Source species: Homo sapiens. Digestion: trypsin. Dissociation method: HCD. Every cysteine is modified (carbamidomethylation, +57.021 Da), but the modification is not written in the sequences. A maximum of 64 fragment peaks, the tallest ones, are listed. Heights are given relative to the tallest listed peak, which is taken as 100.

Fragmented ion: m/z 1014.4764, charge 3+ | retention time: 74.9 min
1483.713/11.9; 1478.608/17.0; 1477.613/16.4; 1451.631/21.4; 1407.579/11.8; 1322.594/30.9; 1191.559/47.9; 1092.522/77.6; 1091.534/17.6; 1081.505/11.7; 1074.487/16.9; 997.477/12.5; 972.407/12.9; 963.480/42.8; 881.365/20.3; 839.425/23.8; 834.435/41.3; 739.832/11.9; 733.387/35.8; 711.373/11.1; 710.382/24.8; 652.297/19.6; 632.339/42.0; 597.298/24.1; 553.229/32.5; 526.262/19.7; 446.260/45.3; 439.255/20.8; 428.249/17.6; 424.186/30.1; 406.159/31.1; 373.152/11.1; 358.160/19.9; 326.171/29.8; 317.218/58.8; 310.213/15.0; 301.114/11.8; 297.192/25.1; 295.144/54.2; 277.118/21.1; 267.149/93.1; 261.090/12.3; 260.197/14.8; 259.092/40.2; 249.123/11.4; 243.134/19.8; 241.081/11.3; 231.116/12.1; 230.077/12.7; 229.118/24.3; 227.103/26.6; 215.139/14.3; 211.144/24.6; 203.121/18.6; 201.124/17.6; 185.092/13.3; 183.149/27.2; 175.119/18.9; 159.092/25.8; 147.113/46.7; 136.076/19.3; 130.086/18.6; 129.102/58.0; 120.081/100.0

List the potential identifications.
FFEEVNDPAKNDALEMVEETTWQ[+0.9840]GLK
Assignment confidence: very strong
Not ruled out: none

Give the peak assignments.
120.08: Imm-F
129.10: y1-H2O
130.09: y1-NH3
147.11: y1
159.09: Imm-W
201.12: int. EV-CO
203.12: int. MV-CO
215.14: int. LE-CO
229.12: int. EV
230.08: int. ND
231.12: int. MV
241.08: int. EE-H2O
243.13: int. LE
249.12: int. FE-CO
259.09: int. EE
260.20: y2
261.09: int. EM
267.15: a2
277.12: int. FE
295.14: b2
297.19: int. PAK
301.11: int. NDA
317.22: y3
358.16: int. EEV
373.15: int. WQ[+0.9840]G
406.16: int. FEE
424.19: b3
428.25: y4-H2O
446.26: y4
526.26: int. PAKND
553.23: b4
597.30: int. PAKNDA
632.34: y5
652.30: b5
733.39: y6
834.44: y7
881.37: b7
963.48: y8
1092.52: y9

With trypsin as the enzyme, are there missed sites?
Yes; the enzyme missed 1, after K10.

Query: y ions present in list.
y1, y2, y3, y4, y5, y6, y7, y8 and y9.

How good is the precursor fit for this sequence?
Theory gives m/z 1014.4743; the error is then +2.0 ppm.